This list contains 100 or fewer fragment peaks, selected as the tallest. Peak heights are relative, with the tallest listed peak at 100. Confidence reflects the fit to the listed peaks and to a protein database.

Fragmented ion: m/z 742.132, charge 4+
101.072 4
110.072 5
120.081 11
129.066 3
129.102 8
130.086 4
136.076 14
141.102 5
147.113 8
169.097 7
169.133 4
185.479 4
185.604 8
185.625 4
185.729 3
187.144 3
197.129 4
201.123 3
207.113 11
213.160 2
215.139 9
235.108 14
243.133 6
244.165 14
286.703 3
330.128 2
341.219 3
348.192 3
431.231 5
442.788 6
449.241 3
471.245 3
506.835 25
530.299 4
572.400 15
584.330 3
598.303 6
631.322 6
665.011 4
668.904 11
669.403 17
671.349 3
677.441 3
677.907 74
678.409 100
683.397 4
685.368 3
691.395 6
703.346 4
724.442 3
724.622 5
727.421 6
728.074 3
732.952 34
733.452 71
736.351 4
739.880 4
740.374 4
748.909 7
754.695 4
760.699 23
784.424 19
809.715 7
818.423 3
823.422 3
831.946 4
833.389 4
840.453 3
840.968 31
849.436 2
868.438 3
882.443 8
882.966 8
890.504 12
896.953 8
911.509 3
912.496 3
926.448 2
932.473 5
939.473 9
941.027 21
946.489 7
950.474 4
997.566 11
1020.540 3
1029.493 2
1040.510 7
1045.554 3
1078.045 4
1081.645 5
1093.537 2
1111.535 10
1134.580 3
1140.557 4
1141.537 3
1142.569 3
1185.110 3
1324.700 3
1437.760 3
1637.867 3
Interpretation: APVDDVTLDYLTALHVAAHCGHYRVTK
ID confidence: 90%
Calculated monoisotopic mass: 2964.4916 Da | Share of listed intensity explained: 10% | From protein: Ankyrin-2 (Ank2, Q8C8R3) | Protein's organism: Mus musculus | Stretches of unproven order: A1-P2, V3-D5, Y10-L11, A13-L14, V16-T26
Interpreted peaks:
110.072  H immonium
129.102  y1-H2O
130.086  y1-NH3
136.076  Y immonium
141.102  a2
147.113  y1
169.097  b2
671.349  y12^2
739.880  y13^2
823.422  y22^3
831.946  y15^2
882.443  y16^2
926.448  b9
1020.540  y18^2
1078.045  y19^2
1134.580  y20^2
1141.537  b22-H2O^2
1185.110  y21^2
Another precursor seems to contribute: EIIDLVLDRIRK (2+, m/z 741.96): b2 243.133, b4 471.245, y4 572.400, b5 584.330, b6 683.397, b8 911.509

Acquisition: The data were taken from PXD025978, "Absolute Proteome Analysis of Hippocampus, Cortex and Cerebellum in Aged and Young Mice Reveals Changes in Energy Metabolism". Origin (species): Mus musculus. Recorded for this sample: strain: C57BL/10J; extract: SDS lysate, MED FASP LysC and trypsin digest. Protease used: trypsin. Spectra were acquired by HCD fragmentation; the instrument was Q Exactive HF.